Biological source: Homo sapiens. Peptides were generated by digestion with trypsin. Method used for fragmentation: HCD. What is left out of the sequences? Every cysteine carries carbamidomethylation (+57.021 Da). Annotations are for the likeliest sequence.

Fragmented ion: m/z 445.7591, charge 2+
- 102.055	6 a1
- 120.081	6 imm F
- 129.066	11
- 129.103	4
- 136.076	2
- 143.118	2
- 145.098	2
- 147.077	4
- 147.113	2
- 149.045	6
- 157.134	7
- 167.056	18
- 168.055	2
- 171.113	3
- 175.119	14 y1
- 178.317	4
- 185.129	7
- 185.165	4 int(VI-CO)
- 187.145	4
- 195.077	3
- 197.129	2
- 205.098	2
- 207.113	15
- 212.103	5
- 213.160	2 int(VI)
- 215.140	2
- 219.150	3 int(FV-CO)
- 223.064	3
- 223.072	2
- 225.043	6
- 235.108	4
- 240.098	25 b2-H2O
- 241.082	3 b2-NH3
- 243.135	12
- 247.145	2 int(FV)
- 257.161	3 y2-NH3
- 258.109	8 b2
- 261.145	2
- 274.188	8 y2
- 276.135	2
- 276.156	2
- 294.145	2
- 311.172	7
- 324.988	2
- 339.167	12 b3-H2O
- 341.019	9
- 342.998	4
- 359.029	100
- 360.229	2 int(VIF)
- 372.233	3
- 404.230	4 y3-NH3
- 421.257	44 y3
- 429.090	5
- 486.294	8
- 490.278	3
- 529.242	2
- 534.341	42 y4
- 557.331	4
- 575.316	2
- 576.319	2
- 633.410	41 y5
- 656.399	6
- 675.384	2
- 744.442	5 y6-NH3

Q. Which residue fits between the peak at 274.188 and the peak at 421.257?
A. gap=147.069; residue=phenylalanine (F); residue mass=147.068

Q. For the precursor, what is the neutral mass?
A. Taking the proton mass 1.00728 off the m/z and then multiplying by 2 gives 889.504 Da.

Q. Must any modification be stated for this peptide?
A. No.

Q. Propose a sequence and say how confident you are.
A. EQVIFVR
Reliability: very high, 99%
Runners-up: n/a

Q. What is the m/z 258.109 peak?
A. The ion b2 gives the peak at m/z 258.109; it corresponds to the first 2 residues (EQ), charge 1+.